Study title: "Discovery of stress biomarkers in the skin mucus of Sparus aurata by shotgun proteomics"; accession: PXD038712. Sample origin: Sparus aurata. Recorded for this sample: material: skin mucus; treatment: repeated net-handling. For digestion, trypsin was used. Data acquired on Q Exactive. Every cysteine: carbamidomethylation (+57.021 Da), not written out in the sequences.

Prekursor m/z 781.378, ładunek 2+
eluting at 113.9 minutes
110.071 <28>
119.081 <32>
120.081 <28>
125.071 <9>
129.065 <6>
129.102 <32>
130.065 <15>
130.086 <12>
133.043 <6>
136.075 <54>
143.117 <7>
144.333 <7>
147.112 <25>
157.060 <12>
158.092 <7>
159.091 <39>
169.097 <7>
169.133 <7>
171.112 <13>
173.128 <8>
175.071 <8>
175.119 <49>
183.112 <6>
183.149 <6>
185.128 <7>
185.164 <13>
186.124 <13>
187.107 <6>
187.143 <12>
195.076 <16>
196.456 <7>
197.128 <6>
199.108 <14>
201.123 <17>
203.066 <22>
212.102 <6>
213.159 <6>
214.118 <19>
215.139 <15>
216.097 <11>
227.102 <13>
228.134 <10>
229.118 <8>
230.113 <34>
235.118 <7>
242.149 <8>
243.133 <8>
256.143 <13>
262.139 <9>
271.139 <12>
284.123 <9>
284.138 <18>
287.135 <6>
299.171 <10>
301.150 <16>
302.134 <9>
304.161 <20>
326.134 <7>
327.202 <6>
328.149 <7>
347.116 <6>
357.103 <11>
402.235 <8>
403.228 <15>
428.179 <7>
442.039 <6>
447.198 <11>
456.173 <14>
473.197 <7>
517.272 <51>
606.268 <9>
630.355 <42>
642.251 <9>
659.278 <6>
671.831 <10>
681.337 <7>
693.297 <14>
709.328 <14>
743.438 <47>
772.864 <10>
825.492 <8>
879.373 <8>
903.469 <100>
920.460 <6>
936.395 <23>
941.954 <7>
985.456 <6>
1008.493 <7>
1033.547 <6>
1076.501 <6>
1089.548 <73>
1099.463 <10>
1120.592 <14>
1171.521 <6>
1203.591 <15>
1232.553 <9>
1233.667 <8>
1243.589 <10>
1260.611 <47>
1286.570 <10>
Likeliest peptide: SDVGNWCLLNVER
Chance of being right: 99%
Competing matches: none
Modifications: only the fixed ones; Molecular formula: C66H104N20O22S; Theoretical neutral mass: 1560.7355 Da; Intensity explained: 47%; Cleavages seen: 11 of 12; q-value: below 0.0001; Protein: Acylamino-acid-releasing enzyme (apeh, A0A671UZN5); Taxon: Sparus aurata; Precursor neutral mass: 1560.741 Da
Annotated peaks: 133.043 Imm-C(cam) | 158.092 y1-NH3 | 159.091 Imm-W | 175.071 a2 | 175.119 y1 | 186.124 int NV-CO | 201.123 int VE-CO | 203.066 b2 | 214.118 int NV | 228.134 int LN | 229.118 int VE | 271.139 int VGN | 284.123 b3-H2O | 287.135 y2-NH3 | 302.134 b3 | 304.161 y2 | 327.202 int LNV | 347.116 int WC | 403.228 y3 | 456.173 b5-NH3 | 473.197 b5 | 517.272 y4 | 630.355 y5 | 642.251 b6-NH3 | 659.278 b6 | 671.831 y11-NH3^2+ | 743.438 y6 | 772.864 parent-NH3^2+ | 903.469 y7 | 1089.548 y8 | 1203.591 y9 | 1243.589 y10-NH3 | 1260.611 y10